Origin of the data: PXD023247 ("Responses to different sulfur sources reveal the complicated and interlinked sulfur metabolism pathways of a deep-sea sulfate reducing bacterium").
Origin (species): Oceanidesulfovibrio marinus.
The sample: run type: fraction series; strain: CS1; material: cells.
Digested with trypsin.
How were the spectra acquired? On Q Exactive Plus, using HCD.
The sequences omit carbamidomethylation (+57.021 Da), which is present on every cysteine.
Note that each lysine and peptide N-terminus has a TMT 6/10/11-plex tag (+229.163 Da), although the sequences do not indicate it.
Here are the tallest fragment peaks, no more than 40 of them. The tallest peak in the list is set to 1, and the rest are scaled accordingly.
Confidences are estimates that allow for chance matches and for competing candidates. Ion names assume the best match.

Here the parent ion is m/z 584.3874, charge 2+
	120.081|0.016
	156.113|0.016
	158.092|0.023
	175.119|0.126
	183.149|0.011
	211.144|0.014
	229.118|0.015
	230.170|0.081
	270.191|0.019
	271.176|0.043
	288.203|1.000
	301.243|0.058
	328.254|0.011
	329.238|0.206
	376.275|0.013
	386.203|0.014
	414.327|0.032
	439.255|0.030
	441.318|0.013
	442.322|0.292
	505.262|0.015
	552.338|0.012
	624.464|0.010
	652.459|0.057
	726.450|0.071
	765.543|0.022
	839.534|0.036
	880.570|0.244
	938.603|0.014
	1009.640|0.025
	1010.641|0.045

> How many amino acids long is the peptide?
8 residues long.

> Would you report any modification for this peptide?
No, there is none to report.

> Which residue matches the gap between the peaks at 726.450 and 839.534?
That is a gap of 113.084, so it matches leucine or isoleucine (L/I) (residue mass 113.084).

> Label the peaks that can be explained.
175.119	y_1+ +R
288.203	y_2+ +L
726.450	y_6+
839.534	y_7+ +I
329.238	b_1+ +V
442.322	b_2+ +I
652.459	b_4+ +PI
765.543	b_5+ +I
880.570	b_6+ +D
158.092	y_1-NH3+
270.191	y_2-H2O+
271.176	y_2-NH3+
386.203	y_3-NH3+
301.243	a_1+
414.327	a_2+
624.464	a_4+
183.149	internal IP-CO
211.144	internal IP
229.118	internal ID
439.255	internal PIID
552.338	internal PIIDL
230.170	intact tag

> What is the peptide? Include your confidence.
VIPIIDLR - very strong

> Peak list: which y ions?
y1, y2, y6 and y7.

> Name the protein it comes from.
Chemotaxis protein CheW (DQK91_06720, A0A6P1ZIQ1), residues 62 to 69.